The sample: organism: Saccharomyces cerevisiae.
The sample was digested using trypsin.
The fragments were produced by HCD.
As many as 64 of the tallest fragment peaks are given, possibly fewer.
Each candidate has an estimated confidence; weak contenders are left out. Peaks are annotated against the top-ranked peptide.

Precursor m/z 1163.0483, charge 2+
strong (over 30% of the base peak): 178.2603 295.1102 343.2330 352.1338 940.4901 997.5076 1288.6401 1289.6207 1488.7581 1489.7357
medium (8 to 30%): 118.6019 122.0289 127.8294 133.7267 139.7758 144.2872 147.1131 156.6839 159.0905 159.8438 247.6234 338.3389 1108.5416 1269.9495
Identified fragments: y1 = 147.1131, imm(W) = 159.0905, b2 = 295.1102, y3 = 343.2330, b3 = 352.1338, y8 = 940.4901, y9 = 997.5076, y10-NH3 = 1108.5416, y11 = 1288.6401, y13 = 1488.7581
Assignment: M[Oxidation]FGLENESIYQGPEGWQPVK [90%]
Calculated monoisotopic mass: 2324.0783 Da | Intensity explained: 60% | Bonds covered: 8 of 19 | Neutral mass: 2324.082 Da